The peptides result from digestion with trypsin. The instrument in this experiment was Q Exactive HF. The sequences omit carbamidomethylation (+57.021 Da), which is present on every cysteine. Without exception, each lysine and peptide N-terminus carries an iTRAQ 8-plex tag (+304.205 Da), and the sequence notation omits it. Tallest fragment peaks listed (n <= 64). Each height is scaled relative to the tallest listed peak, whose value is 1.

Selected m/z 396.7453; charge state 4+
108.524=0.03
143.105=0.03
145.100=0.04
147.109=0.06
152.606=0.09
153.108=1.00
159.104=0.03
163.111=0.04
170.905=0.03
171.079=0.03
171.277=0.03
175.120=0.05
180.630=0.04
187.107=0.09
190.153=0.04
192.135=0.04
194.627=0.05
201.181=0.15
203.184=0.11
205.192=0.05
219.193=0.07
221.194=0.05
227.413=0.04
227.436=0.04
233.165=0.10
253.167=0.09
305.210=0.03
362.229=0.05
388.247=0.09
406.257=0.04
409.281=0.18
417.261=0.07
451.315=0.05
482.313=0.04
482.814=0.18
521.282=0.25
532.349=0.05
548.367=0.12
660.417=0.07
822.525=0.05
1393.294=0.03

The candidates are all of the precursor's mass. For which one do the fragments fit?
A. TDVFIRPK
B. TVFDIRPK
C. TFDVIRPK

It is A, TDVFIRPK.

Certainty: very strong, 99%
What each peak is: 521.282: b2; 482.814: y5^2+; 409.281: y4^2+; 548.367: y2; 417.261: int(FIR); 532.349: y6^2+; 451.315: y1; 406.257: b1; 305.210: intact tag